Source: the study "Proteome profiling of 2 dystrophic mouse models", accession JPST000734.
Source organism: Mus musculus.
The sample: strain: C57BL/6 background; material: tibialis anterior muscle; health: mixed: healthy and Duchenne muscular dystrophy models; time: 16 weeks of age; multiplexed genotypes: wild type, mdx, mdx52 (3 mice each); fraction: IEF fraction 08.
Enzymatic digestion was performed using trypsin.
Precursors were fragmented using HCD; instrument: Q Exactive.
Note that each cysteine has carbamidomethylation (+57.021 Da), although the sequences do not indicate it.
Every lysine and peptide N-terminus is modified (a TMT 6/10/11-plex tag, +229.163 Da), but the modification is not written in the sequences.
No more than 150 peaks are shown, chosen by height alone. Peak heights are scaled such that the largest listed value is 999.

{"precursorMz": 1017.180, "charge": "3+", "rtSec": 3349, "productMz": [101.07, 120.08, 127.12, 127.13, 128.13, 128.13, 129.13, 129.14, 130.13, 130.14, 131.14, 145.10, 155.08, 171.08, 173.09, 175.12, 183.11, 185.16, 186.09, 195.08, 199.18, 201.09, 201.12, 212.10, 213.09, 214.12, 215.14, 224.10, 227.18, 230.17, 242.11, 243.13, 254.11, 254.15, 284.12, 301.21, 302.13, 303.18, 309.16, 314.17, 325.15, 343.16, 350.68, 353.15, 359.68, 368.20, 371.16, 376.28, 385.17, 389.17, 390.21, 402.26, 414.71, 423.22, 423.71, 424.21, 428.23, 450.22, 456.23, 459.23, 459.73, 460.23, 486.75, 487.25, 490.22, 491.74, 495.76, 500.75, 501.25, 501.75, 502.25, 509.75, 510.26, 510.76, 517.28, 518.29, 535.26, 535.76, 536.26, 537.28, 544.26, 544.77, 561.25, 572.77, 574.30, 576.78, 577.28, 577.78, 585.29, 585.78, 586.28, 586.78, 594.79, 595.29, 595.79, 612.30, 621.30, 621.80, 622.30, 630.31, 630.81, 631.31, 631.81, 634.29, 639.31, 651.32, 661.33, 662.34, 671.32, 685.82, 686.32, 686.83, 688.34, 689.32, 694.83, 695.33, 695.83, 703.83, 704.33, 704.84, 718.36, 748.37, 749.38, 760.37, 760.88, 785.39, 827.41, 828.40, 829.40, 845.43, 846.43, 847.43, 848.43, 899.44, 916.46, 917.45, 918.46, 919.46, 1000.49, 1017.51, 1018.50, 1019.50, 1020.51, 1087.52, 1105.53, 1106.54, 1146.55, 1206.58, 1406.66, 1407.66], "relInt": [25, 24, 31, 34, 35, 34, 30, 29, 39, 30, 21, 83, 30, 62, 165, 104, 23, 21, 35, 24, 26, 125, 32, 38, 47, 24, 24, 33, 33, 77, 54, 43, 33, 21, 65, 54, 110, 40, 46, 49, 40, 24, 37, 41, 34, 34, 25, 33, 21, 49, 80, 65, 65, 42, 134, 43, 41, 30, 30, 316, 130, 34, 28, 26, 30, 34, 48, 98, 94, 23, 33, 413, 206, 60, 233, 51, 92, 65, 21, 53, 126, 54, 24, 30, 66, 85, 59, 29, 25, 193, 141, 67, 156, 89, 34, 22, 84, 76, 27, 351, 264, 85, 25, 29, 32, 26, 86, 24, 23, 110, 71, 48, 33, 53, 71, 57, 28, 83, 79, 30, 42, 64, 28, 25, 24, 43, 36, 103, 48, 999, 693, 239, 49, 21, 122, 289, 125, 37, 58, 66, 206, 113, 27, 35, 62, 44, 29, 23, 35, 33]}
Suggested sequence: ATN(+0.98)GSGQATSTAELLVTAETAPPNFSQR
Estimated probability: 99%
Modified residues: deamidation on N3 | Molecular formula: C126[13C]4H210N35[15N]O48 | Explained intensity: 51% | Bonds covered: 19 of 27 | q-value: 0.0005 | Source protein: Titin (Ttn, A2ASS6) | Precursor neutral mass: 3048.518 Da
Peak labels: y1 175.12, y2 303.18, y3 390.21, y4 537.28, y5 651.32, y6 748.37, y7 845.43, y7^2+ 423.22, y8 916.46, y10 1146.55, b1 301.21, b2 402.26, b3 517.28, b4 574.30, b5 661.33, b6 718.36, b8 917.45, b10 1105.53, b11 1206.58, b13 1406.66, y5-NH3 634.29, y7-H2O 827.41, y7-NH3^2+ 414.71, y8-NH3^2+ 450.22, y9-NH3^2+ 500.75, b7-H2O 828.40, b8-H2O 899.44, b9-H2O 1000.49, b10-H2O 1087.52, int(AT-CO) 145.10, int(AT-H2O) 155.08, int(AT) 173.09, int(VT-H2O) 183.11, int(GQ) 186.09, int(LL-CO) 199.18, int(AE) 201.09, int(VT) 201.12, int(PN) 212.10, int(EL-CO) 215.14, int(LL) 227.18, int(EL) 243.13, int(TAE-H2O) 284.12, int(TAE) 302.13, int(PPN) 309.16, int(AEL) 314.17, int(STAE) 389.17, int(PPNF) 456.23, int(PPNFSQ) 671.32, imm(Q) 101.07, imm(F) 120.08, tag ion 230.17, tag reporter 127.12, tag reporter 127.13, tag reporter 128.13, tag reporter 128.13, tag reporter 129.13, tag reporter 129.14, tag reporter 130.13, tag reporter 130.14, tag reporter 131.14, y9-NH3^2+ iso1 501.25, y9-NH3^2+ iso2 501.75, b3 iso1 518.29, b5 iso1 662.34, y6 iso1 749.38, b7-H2O iso1 829.40, y7 iso1 846.43, y7 iso2 847.43, y7 iso3 848.43, b8 iso1 918.46, b8 iso2 919.46, b10 iso1 1106.54, b13 iso1 1407.66